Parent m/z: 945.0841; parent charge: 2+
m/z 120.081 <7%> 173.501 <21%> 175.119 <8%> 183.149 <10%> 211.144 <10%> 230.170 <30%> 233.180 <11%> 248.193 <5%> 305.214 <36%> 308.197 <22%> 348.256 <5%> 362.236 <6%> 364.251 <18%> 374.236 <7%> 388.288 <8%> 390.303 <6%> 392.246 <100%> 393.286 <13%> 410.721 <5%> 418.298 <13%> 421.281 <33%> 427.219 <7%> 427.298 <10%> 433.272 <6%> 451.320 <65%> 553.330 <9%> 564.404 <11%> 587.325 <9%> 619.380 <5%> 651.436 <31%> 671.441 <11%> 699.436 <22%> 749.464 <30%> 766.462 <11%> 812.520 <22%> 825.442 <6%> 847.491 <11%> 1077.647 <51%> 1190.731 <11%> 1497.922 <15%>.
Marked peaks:
ion	m/z
y1 +K[TMTpro]	451.32
y2 +L	564.40
y3 +S	651.44
y4 +D	766.46
y7 +PTL	1077.65
y8 +L	1190.73
y11 +PPI	1497.92
y11^2	749.46
b1 +[TMTpro]-S	392.25
b4 +PPI	699.44
b5 +L	812.52
a1	364.25
a4	671.44
internal PI-CO	183.15
internal PI	211.14
internal PPI	308.20
internal PPIL	421.28
internal PTLD	427.22
internal PPILPT	619.38
intact tag	305.21
Hits:
  [TMTpro]-SPPILPTLDSLK[TMTpro] 99%
Elemental formula: C75[13C]14H151N15[15N]4O24
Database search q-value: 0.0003
Protein: Mitochondrial poly(A) polymerase (Mtpap, D3ZPN5)
Residues: 413-424
Precursor neutral mass: 1888.154 Da

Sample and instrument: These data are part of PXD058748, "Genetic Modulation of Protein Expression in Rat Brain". Sample source (organism): Rattus norvegicus. Proteins were cut into peptides with trypsin. Tandem mass spectra were obtained on Orbitrap Fusion by means of HCD fragmentation.